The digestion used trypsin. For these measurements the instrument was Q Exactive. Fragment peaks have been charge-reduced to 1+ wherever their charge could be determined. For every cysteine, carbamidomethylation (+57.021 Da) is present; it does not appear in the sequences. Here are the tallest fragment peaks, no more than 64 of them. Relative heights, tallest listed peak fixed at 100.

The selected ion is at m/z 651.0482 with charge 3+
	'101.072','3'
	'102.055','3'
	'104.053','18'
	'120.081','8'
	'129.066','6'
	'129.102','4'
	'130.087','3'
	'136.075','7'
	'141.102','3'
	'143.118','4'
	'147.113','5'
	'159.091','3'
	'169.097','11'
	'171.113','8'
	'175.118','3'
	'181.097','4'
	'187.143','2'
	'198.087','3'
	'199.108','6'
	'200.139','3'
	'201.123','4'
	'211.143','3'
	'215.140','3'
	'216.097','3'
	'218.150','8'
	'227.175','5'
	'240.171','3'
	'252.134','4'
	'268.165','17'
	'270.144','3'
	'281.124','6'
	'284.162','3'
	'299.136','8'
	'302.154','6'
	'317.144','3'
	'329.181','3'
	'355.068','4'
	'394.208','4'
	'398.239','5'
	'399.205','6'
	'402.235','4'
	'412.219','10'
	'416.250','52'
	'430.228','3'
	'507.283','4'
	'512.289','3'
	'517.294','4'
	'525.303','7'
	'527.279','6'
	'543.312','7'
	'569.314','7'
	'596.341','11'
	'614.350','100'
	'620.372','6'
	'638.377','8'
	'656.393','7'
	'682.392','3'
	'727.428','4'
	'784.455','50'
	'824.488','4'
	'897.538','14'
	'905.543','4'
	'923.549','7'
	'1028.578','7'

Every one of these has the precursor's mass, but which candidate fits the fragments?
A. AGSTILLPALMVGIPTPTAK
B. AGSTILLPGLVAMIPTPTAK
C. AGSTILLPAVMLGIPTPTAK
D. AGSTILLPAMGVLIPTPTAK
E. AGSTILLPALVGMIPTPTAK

C. In terms of matched b and y ions, the counts are 14 for A, 14 for B, 17 for C, 13 for D and 13 for E.

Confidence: 0.99
Peak assignments:
147.113: y1
218.150: y2
416.250: y4
517.294: y5
614.350: y6
727.428: y7
784.455: y8
897.538: y9
1028.578: y10
129.066: b2
216.097: b3
317.144: b4
430.228: b5
543.312: b6
656.393: b7
824.488: b9
923.549: b10
129.102: y1-H2O
130.087: y1-NH3
200.139: y2-H2O
201.123: y2-NH3
398.239: y4-H2O
596.341: y6-H2O
198.087: b3-H2O
299.136: b4-H2O
412.219: b5-H2O
525.303: b6-H2O
638.377: b7-H2O
905.543: b10-H2O
101.072: a2
402.235: a5
141.102: int. PA-CO
143.118: int. AV-CO
169.097: int. PA
171.113: int. AV
181.097: int. PT-H2O
187.143: int. TI-CO
199.108: int. PT
211.143: int. LP
215.140: int. TI
227.175: int. IL
252.134: int. PTA-H2O
268.165: int. PAV
270.144: int. PTA
302.154: int. AVM
399.205: int. PAVM
512.289: int. PAVML
569.314: int. PAVMLG
104.053: Imm-M